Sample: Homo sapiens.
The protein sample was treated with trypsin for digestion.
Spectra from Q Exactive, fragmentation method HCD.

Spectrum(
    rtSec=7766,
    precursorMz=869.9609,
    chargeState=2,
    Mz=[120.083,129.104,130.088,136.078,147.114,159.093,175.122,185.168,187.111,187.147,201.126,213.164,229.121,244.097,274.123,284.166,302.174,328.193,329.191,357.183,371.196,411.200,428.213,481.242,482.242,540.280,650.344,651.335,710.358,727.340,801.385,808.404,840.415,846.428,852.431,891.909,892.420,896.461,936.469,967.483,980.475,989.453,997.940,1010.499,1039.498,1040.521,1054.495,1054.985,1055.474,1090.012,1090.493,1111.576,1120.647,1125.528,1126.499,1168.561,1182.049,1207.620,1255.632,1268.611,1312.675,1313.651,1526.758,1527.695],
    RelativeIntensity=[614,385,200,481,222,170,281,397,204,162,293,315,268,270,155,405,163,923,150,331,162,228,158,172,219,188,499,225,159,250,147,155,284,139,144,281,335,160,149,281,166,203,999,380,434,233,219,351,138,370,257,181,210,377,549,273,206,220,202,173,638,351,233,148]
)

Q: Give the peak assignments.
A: y1 +K (147.114) | y6 (727.340) | y7 +L (840.415) | y9 +GI (1010.499) | y10 +T (1111.576) | y12 +SG (1255.632) | y13 +G (1312.675) | y15 +DV (1526.758) | b2 +VL (213.164) | b3 +D (328.193) | y1-18 (129.104) | y1-17 (130.088) | y2-17 (201.126) | y8-17 (936.469) | a2 (185.168) | immonium F (120.083)

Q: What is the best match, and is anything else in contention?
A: VLDVGSGTGILC[+57.0215]MFAAK
How sure: 99%

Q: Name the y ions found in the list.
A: y1, y6, y7, y9, y10, y12, y13 and y15.

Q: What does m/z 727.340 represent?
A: m/z 727.340 is assigned as y6, that is, the last 6 residues (CMFAAK), charge 1+.

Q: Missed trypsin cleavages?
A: No missed sites.